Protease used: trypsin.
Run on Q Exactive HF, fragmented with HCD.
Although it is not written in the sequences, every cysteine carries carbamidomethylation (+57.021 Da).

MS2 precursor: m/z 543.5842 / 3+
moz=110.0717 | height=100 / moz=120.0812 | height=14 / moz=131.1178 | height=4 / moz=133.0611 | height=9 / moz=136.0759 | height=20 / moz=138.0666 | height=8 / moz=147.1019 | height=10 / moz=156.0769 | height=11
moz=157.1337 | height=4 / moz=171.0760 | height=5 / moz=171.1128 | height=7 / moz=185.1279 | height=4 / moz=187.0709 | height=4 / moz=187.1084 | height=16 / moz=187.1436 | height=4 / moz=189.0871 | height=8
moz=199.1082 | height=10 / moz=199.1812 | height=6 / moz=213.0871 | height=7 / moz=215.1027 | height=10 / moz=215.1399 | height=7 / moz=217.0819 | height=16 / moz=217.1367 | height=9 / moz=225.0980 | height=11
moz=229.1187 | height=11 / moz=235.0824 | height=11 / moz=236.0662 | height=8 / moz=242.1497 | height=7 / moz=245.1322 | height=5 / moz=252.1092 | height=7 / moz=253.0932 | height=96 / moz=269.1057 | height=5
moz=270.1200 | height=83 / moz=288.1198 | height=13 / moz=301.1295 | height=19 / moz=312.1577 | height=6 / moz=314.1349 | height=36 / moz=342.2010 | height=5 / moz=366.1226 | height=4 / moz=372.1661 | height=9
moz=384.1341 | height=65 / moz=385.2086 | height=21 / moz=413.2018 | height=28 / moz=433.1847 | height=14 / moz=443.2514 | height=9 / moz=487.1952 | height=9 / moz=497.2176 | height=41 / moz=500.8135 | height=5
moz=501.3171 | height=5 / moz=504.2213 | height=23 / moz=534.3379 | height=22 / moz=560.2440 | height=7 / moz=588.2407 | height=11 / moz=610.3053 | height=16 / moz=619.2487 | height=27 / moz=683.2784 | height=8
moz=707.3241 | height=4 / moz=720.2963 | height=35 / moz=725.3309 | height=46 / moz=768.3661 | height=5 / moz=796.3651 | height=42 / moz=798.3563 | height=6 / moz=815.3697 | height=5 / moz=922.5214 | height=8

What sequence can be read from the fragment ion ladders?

Precursor m/z 543.5842 at 3+ works out to 1627.731 Da neutral mass.

The y series is read from the C-terminus and starts from water plus a proton (19.018):
y1 133.0611: +114.0433 = N
y2 270.1200: +137.0589 = H
y3 433.1847: +163.0647 = Y
y4 504.2213: +71.0366 = A
y5 619.2487: +115.0274 = D
y6 720.2963: +101.0476 = T
The gap from the last y ion to the whole peptide (MH+) is 908.44, which corresponds to unidentified residues

b fragments, read from the N-terminus, starting with one proton (1.007):
b2 253.0932: +252.0859 = possibly D + H
b3 384.1341: +131.0409 = M
b4 497.2176: +113.0835 = L/I
b5 610.3053: +113.0877 = L/I
b6 725.3309: +115.0256 = D
b7 796.3651: +71.0342 = A

The complement of y 720.2963 lies 113.08 from b 796.3651: L/I

From these steps alone: [252.0859]MLLDALTDAYHN. Mass does not tell L from I, so L stands for either.

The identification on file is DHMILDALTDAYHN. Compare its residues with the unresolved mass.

252.0859: DH, 252.086 by calculation
Whole peptide: calculated 1627.730 Da, measured 1627.731.

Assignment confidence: firm
Fragment assignments:
H immonium: 110.0717
y1: 133.0611
Y immonium: 136.0759
int. AL-CO: 157.1337
int. AL: 185.1279
int. DA: 187.0709
int. LT-CO: 187.1436
int. TD-CO: 189.0871
int. LT: 215.1399
int. TD: 217.0819
int. MI-CO: 217.1367
a2: 225.0980
int. LD: 229.1187
b2-H2O: 235.0824
int. MI: 245.1322
y2-H2O: 252.1092
b2: 253.0932
int. HM: 269.1057
y2: 270.1200
int. TDA: 288.1198
int. YH: 301.1295
int. ILD: 342.2010
b3-H2O: 366.1226
int. AYH: 372.1661
b3: 384.1341
y3: 433.1847
y4-NH3: 487.1952
b4: 497.2176
y4: 504.2213
b5: 610.3053
y5: 619.2487
b6-H2O: 707.3241
y6: 720.2963
b6: 725.3309
b7: 796.3651
y7-H2O: 815.3697